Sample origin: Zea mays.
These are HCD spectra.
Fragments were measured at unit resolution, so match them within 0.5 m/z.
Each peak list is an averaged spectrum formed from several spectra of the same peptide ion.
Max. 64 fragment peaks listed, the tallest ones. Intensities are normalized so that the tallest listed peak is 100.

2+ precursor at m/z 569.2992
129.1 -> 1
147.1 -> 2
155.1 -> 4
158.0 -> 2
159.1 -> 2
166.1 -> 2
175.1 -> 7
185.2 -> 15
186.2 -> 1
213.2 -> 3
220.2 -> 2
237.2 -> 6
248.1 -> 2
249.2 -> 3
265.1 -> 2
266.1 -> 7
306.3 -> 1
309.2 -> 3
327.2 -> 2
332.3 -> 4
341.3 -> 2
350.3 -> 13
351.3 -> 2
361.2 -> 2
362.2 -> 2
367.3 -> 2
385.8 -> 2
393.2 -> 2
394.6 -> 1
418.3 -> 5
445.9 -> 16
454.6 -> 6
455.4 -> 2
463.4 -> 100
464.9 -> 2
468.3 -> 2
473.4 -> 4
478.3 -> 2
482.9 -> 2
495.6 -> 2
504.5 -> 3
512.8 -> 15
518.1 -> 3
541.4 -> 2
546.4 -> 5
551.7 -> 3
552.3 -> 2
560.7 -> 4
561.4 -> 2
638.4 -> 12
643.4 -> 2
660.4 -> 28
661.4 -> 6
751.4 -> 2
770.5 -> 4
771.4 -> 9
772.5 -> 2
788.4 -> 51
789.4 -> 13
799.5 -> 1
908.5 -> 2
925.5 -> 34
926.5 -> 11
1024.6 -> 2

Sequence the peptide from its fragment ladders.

A precursor at m/z 569.2992 with charge 2+ means a neutral mass of 1136.584 Da.

y ions in order from the C-terminus, measured from water plus a proton (19.018):
y1 175.1: +156.1 = R
y3 418.3: +243.2 = possibly D + K/Q, or E + N, or G + W, or R + S
y4 546.4: +128.1 = K/Q
y5 660.4: +114.0 = N
y6 788.4: +128.0 = K/Q
y7 925.5: +137.1 = H
y8 1024.6: +99.1 = V
Last y ion to whole peptide (MH+): 113.0 = L/I

b series | from N-terminus | start H+ (1.007):
b2 213.2: +212.2 = possibly D + P, or L/I + V
b3 350.3: +137.1 = H

Partial sequence: LVH(K/Q)N(K/Q)[243.2 Da]R. Each L may be isoleucine.

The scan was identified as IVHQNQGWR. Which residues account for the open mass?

243.2 = GW (calculated 243.101)
Calculated mass 1136.584 Da; observed 1136.584 Da.

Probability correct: 99%
Peak labels: 175.1 (y1+) | 185.2 (a2+) | 213.2 (b2+) | 332.3 (b3-H2O+) | 350.3 (b3+) | 351.3 (b3+ iso1) | 418.3 (y3+) | 463.4 (y7++) | 512.8 (y8++) | 546.4 (y4+) | 643.4 (y5-NH3+) | 660.4 (y5+) | 661.4 (y5+ iso1) | 770.5 (y6-H2O+) | 771.4 (y6-NH3+) | 772.5 (y6-NH3+ iso1) | 788.4 (y6+) | 789.4 (y6+ iso1) | 908.5 (y7-NH3+) | 925.5 (y7+) | 926.5 (y7+ iso1) | 1024.6 (y8+)